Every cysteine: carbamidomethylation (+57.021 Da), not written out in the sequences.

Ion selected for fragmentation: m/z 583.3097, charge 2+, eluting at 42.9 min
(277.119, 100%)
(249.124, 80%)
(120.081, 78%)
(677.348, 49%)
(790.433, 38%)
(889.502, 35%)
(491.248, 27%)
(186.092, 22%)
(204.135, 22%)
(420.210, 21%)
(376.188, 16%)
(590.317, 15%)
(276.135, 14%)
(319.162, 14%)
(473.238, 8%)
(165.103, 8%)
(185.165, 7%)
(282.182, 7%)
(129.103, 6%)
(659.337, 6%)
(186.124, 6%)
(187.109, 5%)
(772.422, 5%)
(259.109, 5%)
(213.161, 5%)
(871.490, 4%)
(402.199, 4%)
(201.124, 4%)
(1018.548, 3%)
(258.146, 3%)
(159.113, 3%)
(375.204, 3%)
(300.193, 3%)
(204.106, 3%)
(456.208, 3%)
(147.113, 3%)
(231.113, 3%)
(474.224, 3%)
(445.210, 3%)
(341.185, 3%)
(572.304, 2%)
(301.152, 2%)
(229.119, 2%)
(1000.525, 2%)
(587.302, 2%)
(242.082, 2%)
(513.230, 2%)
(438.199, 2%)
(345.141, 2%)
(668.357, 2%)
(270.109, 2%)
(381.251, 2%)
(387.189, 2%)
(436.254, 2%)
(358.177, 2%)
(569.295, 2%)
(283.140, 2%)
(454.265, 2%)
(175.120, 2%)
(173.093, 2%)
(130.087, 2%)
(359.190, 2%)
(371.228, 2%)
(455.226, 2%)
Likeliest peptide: FQ[Deamidated]VLSVATDGK
Assignment confidence: confident
Other contenders: nothing close
From protein: Cytoplasmic dynein 2 intermediate chain 2 (DYNC2I2, Q96EX3); Location: 284-294
Peak assignments: {"immonium F": 120.081, "y1-18": 129.103, "y1-17": 130.087, "y1": 147.113, "internal AT": 173.093, "internal VL-28": 185.165, "y2-18": 186.124, "y2-17": 187.109, "internal LS": 201.124, "y2": 204.135, "internal VL": 213.161, "internal Q[Deamidated]V": 229.119, "a2": 249.124, "internal SVA": 258.146, "b2-18": 259.109, "b2": 277.119, "internal VLS-18": 282.182, "internal VLS": 300.193, "y3-18": 301.152, "y3": 319.162, "internal ATDG": 345.141, "b3-18": 358.177, "internal LSVA": 371.228, "b3": 376.188, "internal VATD": 387.189, "y4-18": 402.199, "y4": 420.210, "y9-18(2+)": 436.254, "y5-18": 473.238, "y5-17": 474.224, "y5": 491.248, "y6-18": 572.304, "y6": 590.317, "y7-18": 659.337, "y7": 677.348, "y8-18": 772.422, "y8": 790.433, "y9-18": 871.490, "y9": 889.502, "y10-18": 1000.525, "y10": 1018.548}

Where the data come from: The specimen is from Homo sapiens. Digest: trypsin. The peptide ions were fragmented by HCD.